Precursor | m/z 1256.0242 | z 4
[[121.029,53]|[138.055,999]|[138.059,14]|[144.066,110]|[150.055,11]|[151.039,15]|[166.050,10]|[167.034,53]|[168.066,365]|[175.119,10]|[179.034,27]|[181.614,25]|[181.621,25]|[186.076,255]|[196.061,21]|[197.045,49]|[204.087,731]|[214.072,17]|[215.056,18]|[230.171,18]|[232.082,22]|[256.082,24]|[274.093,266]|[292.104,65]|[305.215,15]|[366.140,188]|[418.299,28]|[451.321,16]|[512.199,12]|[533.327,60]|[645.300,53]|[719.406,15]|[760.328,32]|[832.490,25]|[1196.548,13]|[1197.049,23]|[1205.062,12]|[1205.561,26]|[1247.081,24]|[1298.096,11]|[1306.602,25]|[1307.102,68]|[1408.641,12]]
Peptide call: [+304.2071]-LDWLGNC[+57.0215]SGLNDDSYGYR, glycosylated (about 2612 Da of glycan, composition uncertain)
Confidence: 90%
Assignments: 175.119 -> y1; 645.300 -> y5; 760.328 -> y6; 418.299 -> b1; 533.327 -> b2; 719.406 -> b3; 832.490 -> b4; 138.055 -> HexNAc fragment oxonium; 144.066 -> HexNAc fragment oxonium; 168.066 -> HexNAc-2H2O oxonium; 186.076 -> HexNAc-H2O oxonium; 204.087 -> HexNAc oxonium; 274.093 -> NeuAc-H2O oxonium; 292.104 -> NeuAc oxonium; 366.140 -> HexHexNAc oxonium; 512.199 -> HexHexNAcFuc oxonium; 1205.062 -> Y0²⁺; 1306.602 -> Y1²⁺; 305.215 -> whole tag; 1205.561 -> Y0²⁺ iso1; 1307.102 -> Y1²⁺ iso1

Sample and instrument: The sample was taken from Mus musculus. Sample conditions: strain: C57BL/6J; material: substantia nigra; extract: phosphopeptide enrichment (Fe-NTA); method: TMTpro multiplex, Orbitrap LC-MS/MS; mixed conditions: alpha-synuclein monomer or preformed fibril injection, normoxia (21% oxygen) or hypoxia (11% oxygen). The protease used was trypsin. Precursors were fragmented using HCD.